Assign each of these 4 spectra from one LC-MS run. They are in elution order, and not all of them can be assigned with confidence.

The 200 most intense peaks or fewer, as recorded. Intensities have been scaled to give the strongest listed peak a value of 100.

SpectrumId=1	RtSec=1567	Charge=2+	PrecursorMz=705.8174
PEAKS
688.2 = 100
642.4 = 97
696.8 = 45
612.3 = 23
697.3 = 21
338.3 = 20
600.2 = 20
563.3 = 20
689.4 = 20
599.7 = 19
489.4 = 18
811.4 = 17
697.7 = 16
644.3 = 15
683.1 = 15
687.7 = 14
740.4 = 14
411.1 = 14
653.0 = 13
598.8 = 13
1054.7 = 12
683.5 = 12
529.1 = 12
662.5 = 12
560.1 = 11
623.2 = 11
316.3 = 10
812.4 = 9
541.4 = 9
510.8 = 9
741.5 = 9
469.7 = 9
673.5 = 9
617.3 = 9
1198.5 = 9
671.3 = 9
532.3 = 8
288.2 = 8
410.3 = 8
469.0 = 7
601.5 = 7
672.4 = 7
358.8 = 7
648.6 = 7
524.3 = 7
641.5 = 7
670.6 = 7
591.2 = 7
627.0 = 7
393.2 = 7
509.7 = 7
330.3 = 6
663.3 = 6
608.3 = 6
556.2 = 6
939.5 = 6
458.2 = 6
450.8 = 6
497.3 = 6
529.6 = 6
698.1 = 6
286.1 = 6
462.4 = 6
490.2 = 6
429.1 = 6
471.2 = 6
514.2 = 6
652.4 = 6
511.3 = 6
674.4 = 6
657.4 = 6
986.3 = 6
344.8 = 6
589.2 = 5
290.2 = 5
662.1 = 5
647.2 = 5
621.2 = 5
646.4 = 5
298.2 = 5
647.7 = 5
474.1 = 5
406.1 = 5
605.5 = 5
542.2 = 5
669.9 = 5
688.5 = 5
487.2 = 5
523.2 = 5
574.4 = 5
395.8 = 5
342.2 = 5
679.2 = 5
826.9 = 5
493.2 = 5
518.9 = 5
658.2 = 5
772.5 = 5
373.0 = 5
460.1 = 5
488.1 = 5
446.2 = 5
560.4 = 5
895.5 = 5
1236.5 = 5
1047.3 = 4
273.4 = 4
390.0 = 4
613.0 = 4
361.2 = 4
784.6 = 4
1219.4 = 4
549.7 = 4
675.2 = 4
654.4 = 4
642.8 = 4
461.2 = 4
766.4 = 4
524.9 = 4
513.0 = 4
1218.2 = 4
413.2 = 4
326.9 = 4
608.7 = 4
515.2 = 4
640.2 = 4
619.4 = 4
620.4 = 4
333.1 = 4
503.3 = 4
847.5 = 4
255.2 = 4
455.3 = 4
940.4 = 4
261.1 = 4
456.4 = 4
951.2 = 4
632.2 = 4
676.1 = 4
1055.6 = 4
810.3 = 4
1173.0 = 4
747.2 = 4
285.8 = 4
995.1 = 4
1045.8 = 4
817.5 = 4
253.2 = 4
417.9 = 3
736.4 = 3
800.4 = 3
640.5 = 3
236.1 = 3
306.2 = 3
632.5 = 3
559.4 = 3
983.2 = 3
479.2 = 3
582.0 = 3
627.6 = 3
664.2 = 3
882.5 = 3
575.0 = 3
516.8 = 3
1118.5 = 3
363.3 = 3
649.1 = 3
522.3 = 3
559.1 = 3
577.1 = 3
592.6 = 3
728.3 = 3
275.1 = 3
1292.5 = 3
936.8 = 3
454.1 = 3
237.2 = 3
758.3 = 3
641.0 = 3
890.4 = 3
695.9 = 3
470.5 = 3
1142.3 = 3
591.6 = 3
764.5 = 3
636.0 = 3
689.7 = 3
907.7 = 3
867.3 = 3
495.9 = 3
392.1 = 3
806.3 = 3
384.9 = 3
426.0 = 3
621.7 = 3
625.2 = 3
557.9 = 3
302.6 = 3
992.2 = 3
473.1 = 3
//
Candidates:
* [Formyl]-GAEADGAAGAHSAAAR (confidence 80%)
* other (confidence 20%)
Assignments:
m/z 696.8: p-H2O^2
m/z 612.3: y_6
m/z 600.2: b_7
m/z 563.3: y_13^2
m/z 811.4: y_9
m/z 740.4: y_8
m/z 1054.7: y_12
m/z 683.5: y_7
m/z 529.1: b_6
m/z 812.4: y_9 iso1
m/z 671.3: b_8
m/z 939.5: y_11
m/z 286.1: b_3
m/z 940.4: y_11 iso1
m/z 1055.6: y_12 iso1
m/z 882.5: y_10
m/z 728.3: b_9
m/z 454.1: b_5-H2O

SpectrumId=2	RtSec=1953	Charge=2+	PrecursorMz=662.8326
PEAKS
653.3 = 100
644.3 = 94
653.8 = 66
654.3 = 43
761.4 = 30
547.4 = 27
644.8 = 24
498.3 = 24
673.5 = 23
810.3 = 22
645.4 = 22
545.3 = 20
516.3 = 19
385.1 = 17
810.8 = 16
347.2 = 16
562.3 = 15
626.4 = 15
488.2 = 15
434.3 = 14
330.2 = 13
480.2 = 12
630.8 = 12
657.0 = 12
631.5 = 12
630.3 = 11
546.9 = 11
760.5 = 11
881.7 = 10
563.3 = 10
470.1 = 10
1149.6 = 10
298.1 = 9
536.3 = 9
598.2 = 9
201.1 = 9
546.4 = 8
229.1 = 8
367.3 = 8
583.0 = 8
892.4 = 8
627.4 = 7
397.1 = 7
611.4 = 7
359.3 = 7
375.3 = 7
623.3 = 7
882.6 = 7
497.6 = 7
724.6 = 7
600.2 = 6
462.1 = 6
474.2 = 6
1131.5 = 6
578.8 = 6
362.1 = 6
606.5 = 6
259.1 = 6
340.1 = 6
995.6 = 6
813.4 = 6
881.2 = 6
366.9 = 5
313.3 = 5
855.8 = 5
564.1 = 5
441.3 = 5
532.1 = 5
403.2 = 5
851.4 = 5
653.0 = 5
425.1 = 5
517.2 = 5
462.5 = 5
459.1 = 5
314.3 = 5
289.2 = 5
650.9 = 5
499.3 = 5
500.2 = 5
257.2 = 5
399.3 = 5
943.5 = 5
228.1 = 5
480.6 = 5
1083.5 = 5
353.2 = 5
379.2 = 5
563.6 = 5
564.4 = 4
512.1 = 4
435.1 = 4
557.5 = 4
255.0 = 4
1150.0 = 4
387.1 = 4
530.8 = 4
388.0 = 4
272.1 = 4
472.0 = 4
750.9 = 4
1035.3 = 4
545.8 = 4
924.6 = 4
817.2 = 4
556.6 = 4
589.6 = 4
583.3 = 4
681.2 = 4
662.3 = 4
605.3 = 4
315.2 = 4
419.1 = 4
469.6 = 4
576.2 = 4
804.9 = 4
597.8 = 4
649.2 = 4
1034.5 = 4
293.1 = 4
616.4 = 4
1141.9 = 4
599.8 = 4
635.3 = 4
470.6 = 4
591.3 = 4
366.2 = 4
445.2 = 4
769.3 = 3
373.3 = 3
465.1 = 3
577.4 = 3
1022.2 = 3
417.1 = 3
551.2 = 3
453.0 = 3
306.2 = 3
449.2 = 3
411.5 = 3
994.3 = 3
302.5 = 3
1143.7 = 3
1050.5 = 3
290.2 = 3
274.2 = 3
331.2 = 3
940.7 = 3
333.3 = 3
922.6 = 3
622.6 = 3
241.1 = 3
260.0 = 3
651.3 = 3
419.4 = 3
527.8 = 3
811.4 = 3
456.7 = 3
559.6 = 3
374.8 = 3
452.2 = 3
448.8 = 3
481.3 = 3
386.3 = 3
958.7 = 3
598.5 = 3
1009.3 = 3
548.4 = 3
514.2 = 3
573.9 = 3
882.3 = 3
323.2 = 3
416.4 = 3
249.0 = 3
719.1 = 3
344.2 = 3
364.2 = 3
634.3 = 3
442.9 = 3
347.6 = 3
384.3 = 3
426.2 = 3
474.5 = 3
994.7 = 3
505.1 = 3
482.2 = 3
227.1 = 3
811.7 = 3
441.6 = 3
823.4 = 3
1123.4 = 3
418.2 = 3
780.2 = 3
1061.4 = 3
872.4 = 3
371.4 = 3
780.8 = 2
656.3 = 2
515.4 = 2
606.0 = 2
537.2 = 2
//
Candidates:
* EAEIAHQAALDR picked at isotope +1 (confidence 99%)
Assignments:
m/z 653.3: p-H2O^2
m/z 761.4: b_7-H2O
m/z 673.5: y_6
m/z 810.3: y_7
m/z 545.3: y_5
m/z 562.3: y_10^2
m/z 330.2: b_3
m/z 881.7: y_8
m/z 1149.6: b_11
m/z 598.2: y_11^2
m/z 201.1: b_2
m/z 403.2: y_3
m/z 651.3: b_6

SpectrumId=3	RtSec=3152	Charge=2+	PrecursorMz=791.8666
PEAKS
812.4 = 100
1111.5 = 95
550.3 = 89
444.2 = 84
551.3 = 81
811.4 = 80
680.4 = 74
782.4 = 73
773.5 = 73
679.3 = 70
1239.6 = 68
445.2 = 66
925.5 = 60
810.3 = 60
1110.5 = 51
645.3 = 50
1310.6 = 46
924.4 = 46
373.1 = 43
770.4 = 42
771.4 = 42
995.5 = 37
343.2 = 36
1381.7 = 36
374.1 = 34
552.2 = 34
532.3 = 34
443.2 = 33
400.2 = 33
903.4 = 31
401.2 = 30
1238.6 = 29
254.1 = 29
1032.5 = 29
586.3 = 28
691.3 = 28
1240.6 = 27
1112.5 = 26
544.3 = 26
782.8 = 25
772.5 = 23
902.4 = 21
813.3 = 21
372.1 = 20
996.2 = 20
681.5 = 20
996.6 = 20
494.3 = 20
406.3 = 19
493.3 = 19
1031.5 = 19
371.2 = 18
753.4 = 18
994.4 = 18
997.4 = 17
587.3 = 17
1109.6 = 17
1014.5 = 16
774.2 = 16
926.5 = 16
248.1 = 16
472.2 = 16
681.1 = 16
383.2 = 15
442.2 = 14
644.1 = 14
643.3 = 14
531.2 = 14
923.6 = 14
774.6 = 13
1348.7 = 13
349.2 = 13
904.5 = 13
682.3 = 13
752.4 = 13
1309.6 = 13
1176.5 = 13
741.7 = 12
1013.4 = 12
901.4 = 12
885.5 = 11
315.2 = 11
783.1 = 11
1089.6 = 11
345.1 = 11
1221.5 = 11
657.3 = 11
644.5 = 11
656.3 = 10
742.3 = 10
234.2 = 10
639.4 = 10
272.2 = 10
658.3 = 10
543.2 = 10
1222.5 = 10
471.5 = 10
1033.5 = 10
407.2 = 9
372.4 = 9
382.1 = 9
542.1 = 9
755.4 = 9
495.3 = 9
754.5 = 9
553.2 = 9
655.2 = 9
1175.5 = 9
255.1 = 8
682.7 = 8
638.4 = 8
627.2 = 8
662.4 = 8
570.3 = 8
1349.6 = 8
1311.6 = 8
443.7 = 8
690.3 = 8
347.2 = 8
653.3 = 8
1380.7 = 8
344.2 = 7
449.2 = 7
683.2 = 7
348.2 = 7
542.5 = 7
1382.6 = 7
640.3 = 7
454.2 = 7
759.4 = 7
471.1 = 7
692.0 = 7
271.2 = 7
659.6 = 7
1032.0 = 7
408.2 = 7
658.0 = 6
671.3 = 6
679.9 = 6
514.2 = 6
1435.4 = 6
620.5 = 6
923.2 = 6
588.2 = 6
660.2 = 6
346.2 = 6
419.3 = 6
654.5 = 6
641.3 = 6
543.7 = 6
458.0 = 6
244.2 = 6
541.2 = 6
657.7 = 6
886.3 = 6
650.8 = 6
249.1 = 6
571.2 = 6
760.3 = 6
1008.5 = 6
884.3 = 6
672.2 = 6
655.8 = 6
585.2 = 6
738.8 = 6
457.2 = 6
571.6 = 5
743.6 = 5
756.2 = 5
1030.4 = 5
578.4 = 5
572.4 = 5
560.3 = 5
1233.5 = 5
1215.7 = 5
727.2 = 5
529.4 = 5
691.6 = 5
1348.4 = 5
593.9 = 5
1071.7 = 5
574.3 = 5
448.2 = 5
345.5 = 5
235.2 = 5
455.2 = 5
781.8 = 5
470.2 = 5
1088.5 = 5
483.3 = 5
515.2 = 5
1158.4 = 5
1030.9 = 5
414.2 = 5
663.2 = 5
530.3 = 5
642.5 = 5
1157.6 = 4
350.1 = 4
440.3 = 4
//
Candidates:
* VTAAQDALMEGSGDSK picked at isotope +3 (confidence 70%)
* VTAAQ[Deamidated]DALMEGSGDSK picked at isotope +2 (confidence 30%)
Either deamidation, or the instrument picked a heavier isotope.
Assignments for the leading candidate:
m/z 550.3: y_6
m/z 679.3: y_7
m/z 810.3: y_8
m/z 770.4: b_8
m/z 343.2: b_4
m/z 254.1: b_3-H2O
m/z 586.3: b_6
m/z 406.3: y_4
m/z 493.3: y_5
m/z 753.4: b_8-NH3
m/z 994.4: y_10
m/z 1109.6: y_11
m/z 349.2: y_3
m/z 752.4: b_8-H2O
m/z 901.4: b_9
m/z 315.2: a_4
m/z 657.3: b_7
m/z 234.2: y_2
m/z 639.4: b_7-H2O
m/z 272.2: b_3
m/z 754.5: b_8-NH3 iso1
m/z 454.2: b_5-NH3
m/z 244.2: a_3
m/z 884.3: b_9-NH3
m/z 1157.6: b_12-NH3
m/z 350.1: y_3 iso1

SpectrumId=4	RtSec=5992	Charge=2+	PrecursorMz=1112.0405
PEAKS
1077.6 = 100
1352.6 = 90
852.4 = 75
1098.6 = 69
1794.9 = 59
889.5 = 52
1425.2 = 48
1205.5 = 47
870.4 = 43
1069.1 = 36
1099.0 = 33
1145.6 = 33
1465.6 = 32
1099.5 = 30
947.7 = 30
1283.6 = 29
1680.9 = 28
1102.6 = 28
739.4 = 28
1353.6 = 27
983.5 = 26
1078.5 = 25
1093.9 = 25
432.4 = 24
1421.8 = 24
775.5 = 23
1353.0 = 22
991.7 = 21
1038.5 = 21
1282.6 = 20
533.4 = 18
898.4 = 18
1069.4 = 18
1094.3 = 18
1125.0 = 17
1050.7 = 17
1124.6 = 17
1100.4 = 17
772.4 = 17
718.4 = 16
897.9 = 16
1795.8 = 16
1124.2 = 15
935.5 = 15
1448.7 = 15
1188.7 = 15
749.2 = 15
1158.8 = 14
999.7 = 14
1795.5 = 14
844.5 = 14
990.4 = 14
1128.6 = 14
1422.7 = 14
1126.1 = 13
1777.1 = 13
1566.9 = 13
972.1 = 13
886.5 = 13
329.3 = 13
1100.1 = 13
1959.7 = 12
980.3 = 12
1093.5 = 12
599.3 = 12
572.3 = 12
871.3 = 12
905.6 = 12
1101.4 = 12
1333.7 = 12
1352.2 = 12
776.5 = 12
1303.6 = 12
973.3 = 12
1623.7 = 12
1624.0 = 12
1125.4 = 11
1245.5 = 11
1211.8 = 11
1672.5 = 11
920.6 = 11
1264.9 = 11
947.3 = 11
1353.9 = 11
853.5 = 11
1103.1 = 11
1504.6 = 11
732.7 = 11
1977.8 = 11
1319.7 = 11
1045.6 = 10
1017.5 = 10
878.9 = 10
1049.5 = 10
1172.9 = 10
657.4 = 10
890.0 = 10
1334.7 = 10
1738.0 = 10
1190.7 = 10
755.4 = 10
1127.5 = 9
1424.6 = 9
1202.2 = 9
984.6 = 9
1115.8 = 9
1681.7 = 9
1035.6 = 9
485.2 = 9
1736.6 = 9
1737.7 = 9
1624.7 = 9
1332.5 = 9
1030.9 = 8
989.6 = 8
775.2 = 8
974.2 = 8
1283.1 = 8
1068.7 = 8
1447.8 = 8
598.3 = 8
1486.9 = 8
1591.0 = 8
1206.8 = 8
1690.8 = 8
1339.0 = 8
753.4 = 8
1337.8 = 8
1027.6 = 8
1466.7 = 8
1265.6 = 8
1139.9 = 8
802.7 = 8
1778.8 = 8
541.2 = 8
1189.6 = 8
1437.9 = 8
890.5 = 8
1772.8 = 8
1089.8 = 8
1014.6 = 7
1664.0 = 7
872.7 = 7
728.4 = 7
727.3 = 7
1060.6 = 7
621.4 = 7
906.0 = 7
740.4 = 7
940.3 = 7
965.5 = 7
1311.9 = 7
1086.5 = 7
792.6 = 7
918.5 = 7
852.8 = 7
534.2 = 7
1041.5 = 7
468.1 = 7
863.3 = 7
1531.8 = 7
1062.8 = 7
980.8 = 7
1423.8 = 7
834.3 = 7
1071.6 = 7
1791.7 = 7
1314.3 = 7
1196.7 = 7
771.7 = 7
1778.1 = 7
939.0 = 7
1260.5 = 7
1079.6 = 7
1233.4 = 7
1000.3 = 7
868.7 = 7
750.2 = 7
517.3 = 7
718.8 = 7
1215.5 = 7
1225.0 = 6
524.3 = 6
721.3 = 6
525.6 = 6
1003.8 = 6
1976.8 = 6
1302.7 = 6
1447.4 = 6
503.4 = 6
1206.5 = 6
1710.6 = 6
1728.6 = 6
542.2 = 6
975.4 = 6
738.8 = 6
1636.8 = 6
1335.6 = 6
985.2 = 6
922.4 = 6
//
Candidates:
* AWAVGGGGTIFQSTNGGQTWVK picked at isotope +1 (confidence 90%)
Assignments:
m/z 1077.6: y_10
m/z 1352.6: y_12
m/z 852.4: b_10-H2O
m/z 1794.9: y_18
m/z 889.5: y_8
m/z 1205.5: y_11
m/z 870.4: b_10
m/z 1145.6: b_12
m/z 1465.6: y_13
m/z 947.7: y_19^2
m/z 1680.9: y_16
m/z 1102.6: p-H2O^2
m/z 739.4: b_9-H2O
m/z 1078.5: y_10 iso1
m/z 432.4: y_3
m/z 775.5: y_7
m/z 533.4: y_4
m/z 718.4: y_6
m/z 897.9: y_18^2
m/z 1448.7: y_13-NH3
m/z 990.4: y_9
m/z 1566.9: y_14
m/z 329.3: b_3
m/z 599.3: b_7
m/z 871.3: b_10 iso1
m/z 1333.7: b_14
m/z 776.5: y_7 iso1
m/z 1504.6: b_16
m/z 1017.5: b_11
m/z 1334.7: b_14 iso1
m/z 1127.5: b_12-H2O
m/z 1681.7: y_16 iso1
m/z 485.2: b_5
m/z 1447.8: b_15 or y_13-H2O
m/z 1466.7: y_13 iso1
m/z 1772.8: b_19-H2O
m/z 1060.6: y_10-NH3
m/z 534.2: y_4 iso1
m/z 1215.5: b_13-NH3
m/z 524.3: b_6-H2O
m/z 1206.5: y_11 iso1

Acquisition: The specimen is from Prymnesium parvum. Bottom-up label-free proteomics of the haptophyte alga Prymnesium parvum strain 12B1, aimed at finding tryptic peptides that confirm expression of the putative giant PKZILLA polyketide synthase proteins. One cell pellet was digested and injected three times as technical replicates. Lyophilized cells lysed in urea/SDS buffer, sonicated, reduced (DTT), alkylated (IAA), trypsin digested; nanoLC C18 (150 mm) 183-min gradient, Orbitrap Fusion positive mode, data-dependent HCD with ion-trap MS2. Sample details: strain: 12B1; material: lyophilized cell pellet; extract: tryptic peptides (urea/SDS lysate). The digesting enzyme was trypsin. These are CID spectra acquired on Orbitrap Fusion. The fragment scans are low resolution (about ±0.5 m/z).